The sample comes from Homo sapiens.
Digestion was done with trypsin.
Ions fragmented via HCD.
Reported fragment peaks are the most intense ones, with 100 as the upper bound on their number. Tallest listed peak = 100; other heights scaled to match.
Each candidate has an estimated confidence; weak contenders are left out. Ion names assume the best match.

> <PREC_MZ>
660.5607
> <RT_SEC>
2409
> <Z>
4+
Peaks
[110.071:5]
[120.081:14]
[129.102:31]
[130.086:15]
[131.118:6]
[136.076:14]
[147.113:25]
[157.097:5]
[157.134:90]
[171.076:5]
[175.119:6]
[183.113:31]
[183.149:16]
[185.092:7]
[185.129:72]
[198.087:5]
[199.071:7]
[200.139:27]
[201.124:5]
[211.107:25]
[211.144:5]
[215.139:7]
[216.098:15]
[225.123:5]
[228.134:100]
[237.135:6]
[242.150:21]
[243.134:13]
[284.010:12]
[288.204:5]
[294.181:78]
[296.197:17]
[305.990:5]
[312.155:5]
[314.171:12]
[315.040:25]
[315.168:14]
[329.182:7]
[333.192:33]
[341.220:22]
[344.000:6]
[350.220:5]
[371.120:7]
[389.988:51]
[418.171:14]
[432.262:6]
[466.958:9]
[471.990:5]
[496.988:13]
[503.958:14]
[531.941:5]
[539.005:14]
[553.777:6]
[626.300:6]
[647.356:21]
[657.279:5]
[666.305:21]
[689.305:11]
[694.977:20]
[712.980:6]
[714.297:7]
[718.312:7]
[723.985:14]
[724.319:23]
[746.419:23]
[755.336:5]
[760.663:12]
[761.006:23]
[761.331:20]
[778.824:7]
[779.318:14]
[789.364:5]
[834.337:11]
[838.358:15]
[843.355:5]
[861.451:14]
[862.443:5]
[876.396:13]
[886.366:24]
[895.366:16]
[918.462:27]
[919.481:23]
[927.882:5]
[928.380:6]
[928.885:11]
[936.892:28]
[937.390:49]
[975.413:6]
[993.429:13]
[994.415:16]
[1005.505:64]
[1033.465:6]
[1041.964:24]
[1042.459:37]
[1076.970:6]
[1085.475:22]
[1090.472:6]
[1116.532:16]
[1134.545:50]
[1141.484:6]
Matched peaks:
147.113,y1 +K
294.181,y2 +F
666.305,y6
838.358,y8 +GD
975.413,y9 +H
657.279,y12(2+) +SHN
714.297,y13(2+) +N
778.824,y14(2+) +E
886.366,y16(2+) +SQ
936.892,y17(2+) +T
993.429,y18(2+) +L
1041.964,y19(2+) +P
694.977,y19(3+)
1085.475,y20(2+) +S
723.985,y20(3+)
228.134,b2 +LN
341.220,b3 +I
129.102,y1-H2O
130.086,y1-NH3
834.337,y15-NH3(2+)
927.882,y17-H2O(2+)
928.380,y17-NH3(2+)
1076.970,y20-NH3(2+)
211.107,b2-NH3
200.139,a2
329.182,internal-IQS
110.071,immonium H
120.081,immonium F
724.319,y20(3+) iso1
928.885,y17-NH3(2+) iso1
937.390,y17(2+) iso1
1042.459,y19(2+) iso1
Peptide call: LNIQSPLTSQENSHNHGDGAEDFK selected as M+1
ID confidence: 0.90
Alternatives: none
Calculated monoisotopic mass: 2637.2055 Da
Intensity explained: 40%
Backbone bonds with an ion: 15 of 23
Protein: Paired amphipathic helix protein Sin3b (SIN3B, O75182)
Location: 118-141
Protein's organism: Homo sapiens
Observed mass: 2638.214 Da (M+1 peak)